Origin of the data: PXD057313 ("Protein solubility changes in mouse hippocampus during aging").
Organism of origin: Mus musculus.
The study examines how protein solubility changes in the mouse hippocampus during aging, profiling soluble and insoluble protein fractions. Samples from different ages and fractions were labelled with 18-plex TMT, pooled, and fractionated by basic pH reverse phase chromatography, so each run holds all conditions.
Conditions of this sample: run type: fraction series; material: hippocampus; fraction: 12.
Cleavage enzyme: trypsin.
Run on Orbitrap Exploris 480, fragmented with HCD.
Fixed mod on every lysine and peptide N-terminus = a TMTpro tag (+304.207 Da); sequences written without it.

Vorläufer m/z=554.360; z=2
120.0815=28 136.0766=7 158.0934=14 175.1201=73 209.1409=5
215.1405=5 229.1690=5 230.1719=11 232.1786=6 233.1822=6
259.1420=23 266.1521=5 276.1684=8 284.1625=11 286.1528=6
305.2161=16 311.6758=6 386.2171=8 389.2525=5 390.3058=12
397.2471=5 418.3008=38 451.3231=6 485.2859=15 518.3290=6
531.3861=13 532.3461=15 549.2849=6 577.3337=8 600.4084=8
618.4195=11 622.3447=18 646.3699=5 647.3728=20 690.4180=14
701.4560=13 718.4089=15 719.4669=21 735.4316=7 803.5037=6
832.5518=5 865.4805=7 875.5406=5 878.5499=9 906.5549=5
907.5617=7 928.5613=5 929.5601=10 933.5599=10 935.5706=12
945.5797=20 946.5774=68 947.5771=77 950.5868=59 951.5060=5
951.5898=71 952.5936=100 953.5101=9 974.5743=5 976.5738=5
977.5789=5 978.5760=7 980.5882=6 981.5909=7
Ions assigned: 175.1201 = y1, 276.1684 = y2, 389.2525 = y3, 577.3337 = y5, 690.4180 = y6, 418.3008 = b1, 531.3861 = b2, 618.4195 = b3, 719.4669 = b4, 832.5518 = b5, 158.0934 = y1-NH3, 259.1420 = y2-NH3, 600.4084 = b3-H2O, 701.4560 = b4-H2O, 390.3058 = a1, 305.2161 = intact tag
Rank 1: IISTITR
Chance of being right: 50%
Other possibilities: LLSTLTR (50%)
Measured neutral mass: 1106.705 Da